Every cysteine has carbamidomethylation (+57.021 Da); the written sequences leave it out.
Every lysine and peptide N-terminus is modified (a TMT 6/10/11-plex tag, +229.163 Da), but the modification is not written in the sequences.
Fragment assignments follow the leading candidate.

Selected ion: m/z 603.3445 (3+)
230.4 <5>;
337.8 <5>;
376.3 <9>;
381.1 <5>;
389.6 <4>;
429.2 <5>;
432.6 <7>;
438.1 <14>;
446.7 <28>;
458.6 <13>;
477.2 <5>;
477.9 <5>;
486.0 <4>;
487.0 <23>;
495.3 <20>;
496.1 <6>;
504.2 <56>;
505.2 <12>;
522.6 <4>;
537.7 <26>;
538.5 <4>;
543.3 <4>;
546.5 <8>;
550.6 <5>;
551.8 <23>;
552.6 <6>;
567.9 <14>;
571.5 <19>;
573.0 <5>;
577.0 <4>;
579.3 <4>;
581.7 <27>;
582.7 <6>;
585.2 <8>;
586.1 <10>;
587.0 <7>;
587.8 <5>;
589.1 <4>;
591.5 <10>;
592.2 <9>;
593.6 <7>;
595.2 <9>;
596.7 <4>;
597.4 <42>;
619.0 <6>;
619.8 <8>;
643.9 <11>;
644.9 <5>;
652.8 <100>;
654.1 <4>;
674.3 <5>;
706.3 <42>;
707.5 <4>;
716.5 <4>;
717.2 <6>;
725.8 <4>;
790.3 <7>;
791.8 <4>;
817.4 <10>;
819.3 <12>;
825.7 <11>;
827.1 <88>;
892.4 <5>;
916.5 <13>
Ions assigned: y1 +K at 376.3 | y2 +Q at 504.2 | y4 +SD at 706.3 | y5 +L at 819.3 | y6 +P at 916.5 | y6 2+ at 458.6 | b6 at 892.4 | b6 2+ at 446.7 | b7 2+ +P at 495.3 | b8 2+ +L at 551.8 | b9 2+ +S at 595.2 | b10 2+ +D at 652.8 | b4-NH3 at 674.3 | b10-H2O 2+ at 643.9 | a2 at 429.2 | prec-H2O 3+ at 597.4 | y2 iso1 at 505.2 | y4 iso1 at 707.5
Candidate peptides:
- ARPHSNPLSDQK	99%
Elemental formula: C72[13C]8H132N22[15N]2O23
Bond coverage: 6 of 11
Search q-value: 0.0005
Protein match: tRNA (guanine-N(7)-)-methyltransferase (PAPYR_2812, A0ABQ8UP76)
Residues: 11-22
Species: Paratrimastix pyriformis
Stretches of unproven order: A1-N6

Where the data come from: Sampled organism(s): Paratrimastix pyriformis. Experimental condition: material: cells; tmt channels: differential centrifugation subcellular fractions (LOPIT). Enzymatic digestion was performed using trypsin. Peptides were fragmented with CID and the spectra were recorded on Orbitrap Fusion. Fragment masses are of low resolution, good to about 0.5 m/z.